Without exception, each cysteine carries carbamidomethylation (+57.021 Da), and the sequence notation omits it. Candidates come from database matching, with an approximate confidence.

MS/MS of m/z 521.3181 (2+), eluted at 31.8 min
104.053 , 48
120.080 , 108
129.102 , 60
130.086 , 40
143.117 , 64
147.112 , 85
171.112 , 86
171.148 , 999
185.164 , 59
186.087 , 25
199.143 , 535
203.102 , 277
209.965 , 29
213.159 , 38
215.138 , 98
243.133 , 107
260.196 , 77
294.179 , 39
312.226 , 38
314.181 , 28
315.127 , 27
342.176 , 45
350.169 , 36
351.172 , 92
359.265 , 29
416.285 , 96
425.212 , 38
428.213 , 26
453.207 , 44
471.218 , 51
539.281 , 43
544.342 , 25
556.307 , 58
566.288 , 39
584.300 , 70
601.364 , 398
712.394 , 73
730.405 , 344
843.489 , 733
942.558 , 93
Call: VVLEGQGVIK (0.99)
Mods: none; Formula: C47H84N12O14; Theoretical neutral mass: 1040.6230 Da; Error: -1.3 ppm; Backbone bonds with an ion: 9 of 9; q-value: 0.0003; Neutral mass: 1040.622 Da; Specificity: one end was not made by the enzyme; Order taken from the database: none
Peak annotations: 171.148 = a2 | 843.489 = y8 | 199.143 = b2 | 601.364 = y6 | 730.405 = y7 | 243.133 = internal LE | 215.138 = internal LE-CO | 416.285 = y4 | 942.558 = y9 | 147.112 = y1 | 260.196 = y2 | 712.394 = y7-H2O | 129.102 = y1-H2O | 185.164 = internal VL-CO | 342.176 = internal GQGV | 130.086 = y1-NH3 | 312.226 = b3 | 213.159 = internal VL | 359.265 = y3 | 315.127 = internal EGQ | 428.213 = internal LEGQ | 544.342 = y5 | 186.087 = internal GQ

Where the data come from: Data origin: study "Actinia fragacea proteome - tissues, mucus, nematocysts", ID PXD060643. The sample was prepared from Actinia fragacea. Recorded for this sample: extract: SDT buffer protein extract, trypsin digest. The peptides come from proteins digested with trypsin. Run on Q Exactive HF, fragmented with HCD.